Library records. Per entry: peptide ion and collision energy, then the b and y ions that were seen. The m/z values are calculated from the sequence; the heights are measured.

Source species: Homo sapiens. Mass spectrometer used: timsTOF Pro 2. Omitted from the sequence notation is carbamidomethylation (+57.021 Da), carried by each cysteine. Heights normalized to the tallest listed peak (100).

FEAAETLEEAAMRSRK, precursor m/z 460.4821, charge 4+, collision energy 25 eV
539.2771:100 (y9++)
474.7558:27 (y8++)
410.2345:25 (y7++)
595.8192:25 (y10++)
374.7160:25 (y6++)
649.2828:24 (b6)
548.2351:21 (b5)
348.1554:21 (b3)
710.8643:19 (y12++)
646.3430:19 (y11++)
277.1183:19 (b2)
948.5043:14 (y8)

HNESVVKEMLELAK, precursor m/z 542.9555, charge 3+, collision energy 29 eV
567.2521:100 (b5)
833.4437:68 (y7)
745.4001:66 (y13++)
666.3206:65 (b6)
688.3787:55 (y12++)
481.2730:54 (y8++)
417.2255:46 (y7++)
462.2327:43 (b8++)
704.4011:42 (y6)
740.8768:41 (b13++)
573.3607:41 (y5)
527.7529:36 (b9++)
584.2950:35 (b10++)
705.3583:35 (b12++)
460.2766:30 (y4)
794.4155:26 (b7)
331.2340:26 (y3)
1060.6071:26 (y9)
530.8072:25 (y9++)
623.8574:25 (y11++)
381.1517:24 (b3)
648.8163:24 (b11++)
923.4581:20 (b8)
1296.6252:16 (b11)
961.5387:15 (y8)
1054.4987:10 (b9)
468.1837:8 (b4)
1246.7075:3 (y11)

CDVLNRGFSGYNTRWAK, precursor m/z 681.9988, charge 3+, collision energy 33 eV
721.8680:100 (y12++)
962.4512:85 (b8)
541.7725:84 (y9++)
775.4210:72 (y6)
942.4792:67 (y16++)
375.1333:64 (b3)
560.3303:60 (y4)
884.9657:60 (y15++)
404.2292:49 (y3)
995.5057:43 (y8)
661.3780:42 (y5)
1106.5048:41 (b10)
835.4315:37 (y14++)
276.0649:34 (b2)
1049.4833:28 (b9)
1082.5377:22 (y9)
778.8895:13 (y13++)

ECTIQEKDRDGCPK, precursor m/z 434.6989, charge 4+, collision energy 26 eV
488.2375:100 (y8++)
244.1656:74 (y2)
673.3301:66 (y11++)
616.7880:66 (y10++)
552.7587:65 (y9++)
723.8539:63 (y12++)
732.3458:48 (y6)
461.2177:36 (y4)

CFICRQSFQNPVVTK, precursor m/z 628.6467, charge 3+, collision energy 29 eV
732.3748:100 (y12++)
785.4516:99 (y7)
614.2735:83 (b9++)
543.3501:80 (y5)
788.9169:80 (y13++)
1019.5520:77 (y9)
329.2001:70 (y6++)
476.7100:67 (b7++)
652.3595:66 (y11++)
769.3556:64 (b12++)
393.2294:61 (y7++)
308.1064:57 (b2)
818.8898:56 (b13++)
932.5200:56 (y8)
862.4510:55 (y14++)
421.1904:52 (b3)
1099.4812:49 (b8)
671.2950:47 (b10++)
657.3930:45 (y6)
869.4136:45 (b14++)
248.1605:34 (y2)
1227.5398:32 (b9)
719.8214:31 (b11++)
865.3807:19 (b6)
550.2442:14 (b8++)

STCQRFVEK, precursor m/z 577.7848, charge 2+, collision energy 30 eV
966.4825:100 (y7)
678.3933:96 (y5)
806.4519:86 (y6)
780.3458:82 (b6)
522.2922:72 (y4)
276.1554:65 (y2)
349.1176:60 (b3)
1008.4567:58 (b8)
1067.5303:45 (y8)
879.4141:34 (b7)

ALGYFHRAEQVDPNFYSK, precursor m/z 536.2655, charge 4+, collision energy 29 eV
423.2245:100 (b7++)
544.2766:99 (y4)
694.3413:87 (b12++)
523.2643:80 (b9++)
755.3723:79 (y6)
552.2817:75 (b5)
378.1898:70 (y6++)
242.1499:69 (b3)
799.8892:68 (b14++)
405.2133:64 (b4)
397.2082:61 (y3)
199.1077:57 (y3++)
658.3195:57 (y5)
234.1448:55 (y2)
727.3572:52 (y12++)
742.8677:52 (b13++)
587.2936:44 (b10++)
1045.5214:41 (b9)
485.2375:39 (y8++)
969.4677:33 (y8)
870.3992:32 (y7)
1173.5800:22 (b10)
636.8278:22 (b11++)
869.4208:13 (y14++)
916.4788:5 (b8)